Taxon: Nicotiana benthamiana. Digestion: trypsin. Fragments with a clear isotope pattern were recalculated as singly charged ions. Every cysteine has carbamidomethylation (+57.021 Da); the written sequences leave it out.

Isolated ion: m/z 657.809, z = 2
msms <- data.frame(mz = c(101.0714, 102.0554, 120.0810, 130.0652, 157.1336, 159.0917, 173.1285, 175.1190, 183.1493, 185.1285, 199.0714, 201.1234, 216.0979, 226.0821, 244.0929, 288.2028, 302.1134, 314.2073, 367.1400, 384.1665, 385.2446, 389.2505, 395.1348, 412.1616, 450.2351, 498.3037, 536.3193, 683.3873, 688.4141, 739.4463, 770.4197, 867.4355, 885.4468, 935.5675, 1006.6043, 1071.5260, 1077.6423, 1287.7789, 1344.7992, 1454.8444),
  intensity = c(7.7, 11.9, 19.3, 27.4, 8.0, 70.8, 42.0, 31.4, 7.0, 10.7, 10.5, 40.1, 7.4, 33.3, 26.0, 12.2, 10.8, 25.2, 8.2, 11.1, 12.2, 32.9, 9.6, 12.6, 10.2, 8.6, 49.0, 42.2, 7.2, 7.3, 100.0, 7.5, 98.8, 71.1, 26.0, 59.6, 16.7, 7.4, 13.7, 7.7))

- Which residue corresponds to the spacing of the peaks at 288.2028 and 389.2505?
  Delta = 101.0477; match: threonine (T) (residue mass 101.0477).

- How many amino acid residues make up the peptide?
  It has 10 residues.

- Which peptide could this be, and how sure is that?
  ENWDSFFTIR
How sure: 99%
Other possibilities: none in contention

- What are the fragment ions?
  102.0554 a1, 120.0810 F immonium, 159.0917 W immonium, 175.1190 y1, 216.0979 a2, 226.0821 b2-H2O, 244.0929 b2, 288.2028 y2, 302.1134 WD internal, 389.2505 y3, 412.1616 b3-H2O, 536.3193 y4, 683.3873 y5, 770.4197 y6, 867.4355 y7-H2O, 885.4468 y7, 1071.5260 y8

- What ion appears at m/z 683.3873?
  It is y5 at m/z 683.3873: the last 5 residues (FFTIR), charge 1+.

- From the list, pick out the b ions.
  b2.

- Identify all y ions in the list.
  y1, y2, y3, y4, y5, y6, y7 and y8.